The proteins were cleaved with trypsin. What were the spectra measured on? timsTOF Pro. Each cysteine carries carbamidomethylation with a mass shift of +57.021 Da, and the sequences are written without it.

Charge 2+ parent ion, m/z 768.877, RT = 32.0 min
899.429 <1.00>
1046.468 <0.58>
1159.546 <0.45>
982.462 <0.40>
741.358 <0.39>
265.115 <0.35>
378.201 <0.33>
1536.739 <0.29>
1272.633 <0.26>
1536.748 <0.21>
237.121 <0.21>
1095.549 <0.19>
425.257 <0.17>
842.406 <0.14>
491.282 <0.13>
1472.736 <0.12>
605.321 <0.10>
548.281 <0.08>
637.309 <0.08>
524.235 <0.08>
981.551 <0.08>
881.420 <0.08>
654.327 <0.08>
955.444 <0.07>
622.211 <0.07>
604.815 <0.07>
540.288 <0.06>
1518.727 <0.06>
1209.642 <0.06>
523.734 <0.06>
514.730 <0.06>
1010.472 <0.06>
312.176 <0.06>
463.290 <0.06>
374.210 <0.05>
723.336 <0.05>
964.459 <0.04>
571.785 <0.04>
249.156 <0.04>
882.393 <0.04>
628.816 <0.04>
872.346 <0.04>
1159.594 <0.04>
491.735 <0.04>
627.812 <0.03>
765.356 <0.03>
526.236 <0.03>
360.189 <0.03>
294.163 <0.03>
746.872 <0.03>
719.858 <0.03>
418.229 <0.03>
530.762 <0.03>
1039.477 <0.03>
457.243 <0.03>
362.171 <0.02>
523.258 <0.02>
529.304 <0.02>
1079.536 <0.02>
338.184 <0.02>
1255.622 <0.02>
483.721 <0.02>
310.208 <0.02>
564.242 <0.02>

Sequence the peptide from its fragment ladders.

The precursor's neutral mass is 1535.739 Da, given m/z 768.877 and charge 2+.

y fragments, read from the C-terminus, starting with one water and one proton (19.018):
y2 312.176: +293.158 = a gap that could be H + R
y3 425.257: +113.081 = L/I
y4 540.288: +115.031 = D
y5 654.327: +114.039 = N
y6 741.358: +87.031 = S
y7 842.406: +101.048 = T
y8 899.429: +57.023 = G
y9 1046.468: +147.039 = M(+15.99)
y10 1159.546: +113.078 = L/I
y11 1272.633: +113.087 = L/I
From the end of the y ladder to the whole peptide (MH+): 264.11 = a gap that could be T + Y

For the b series, read from the N-terminus and start from a proton (1.007):
b2 265.115: +264.108 = a gap that could be T + Y
b3 378.201: +113.086 = L/I
b4 491.282: +113.081 = L/I

Putting the steps together: (264.108 Da)LLM[Oxidation]GTSNDL(293.158 Da). This is not a full sequence. L is written for L/I.

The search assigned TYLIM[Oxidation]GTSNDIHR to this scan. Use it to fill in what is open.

TY accounts for the 264.108 gap (calc. 264.111).
HR accounts for the 293.158 gap (calc. 293.160).
Calculated mass 1535.740 Da; observed 1535.739 Da.

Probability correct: 99%
Assignments: y2 at 312.176; y3 at 425.257; y4 at 540.288; y5 at 654.327; y6 at 741.358; y7 at 842.406; y8 at 899.429; y9 at 1046.468; y9²⁺ at 523.734; y10 at 1159.546; y11 at 1272.633; b2 at 265.115; b3 at 378.201; b4 at 491.282; y2-H2O at 294.163; y4-NH3 at 523.258; y8-H2O at 881.420; y8-NH3 at 882.393; y9-CH4SO at 982.462; y9-CH4SO²⁺ at 491.735; y9-H2O²⁺ at 514.730; y10-CH4SO at 1095.549; y11-H2O²⁺ at 627.812; b3-H2O at 360.189; a2 at 237.121; a4 at 463.290; parent at 1536.739; LIM[Oxidation] internal at 374.210; y9²⁺ 13C at 524.235